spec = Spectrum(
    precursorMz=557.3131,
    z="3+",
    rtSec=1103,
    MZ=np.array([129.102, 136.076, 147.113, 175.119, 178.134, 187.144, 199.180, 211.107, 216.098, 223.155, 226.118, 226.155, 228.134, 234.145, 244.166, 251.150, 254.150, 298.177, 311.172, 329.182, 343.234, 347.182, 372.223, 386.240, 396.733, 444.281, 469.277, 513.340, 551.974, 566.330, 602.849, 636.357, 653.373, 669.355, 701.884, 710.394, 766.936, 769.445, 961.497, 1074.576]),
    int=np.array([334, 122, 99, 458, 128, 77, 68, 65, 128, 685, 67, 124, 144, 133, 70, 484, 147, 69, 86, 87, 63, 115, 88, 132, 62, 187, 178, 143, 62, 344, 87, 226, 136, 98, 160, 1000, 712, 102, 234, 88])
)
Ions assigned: {"175.119": "y1", "216.098": "internal NT", "223.155": "a2", "228.134": "internal LN", "251.150": "b2", "311.172": "internal LNT-H2O", "329.182": "internal LNT", "347.182": "b3-H2O", "396.733": "y6^2+", "602.849": "y10^2+", "636.357": "y5", "653.373": "y11^2+", "701.884": "y12-NH3^2+", "710.394": "y12^2+", "766.936": "y13^2+", "961.497": "y8-NH3", "1074.576": "y9-NH3"}
Peptide: HLNTLLGERPVQHR (near certain)
Elemental formula: C72H120N26O20 | Error: +0.1 ppm | Share of listed intensity explained: 63% | Cleavages seen: 7 of 13 | From protein: Macrophage-capping protein (CAPG, P40121) | Residues: 83-96 | Protein's organism: Homo sapiens | Measured neutral mass: 1668.917 Da | Residues whose order the peaks leave open: L5-E8, P10-H13

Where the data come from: Organism of origin: Homo sapiens. Sample details: clinical group: histologically normal; time: adult; material: monocytes; extract: basic reversed-phase peptide fractionation; method: basic reversed-phase fractionation, LTQ Orbitrap Elite; fraction: 20. Fragmentation | HCD.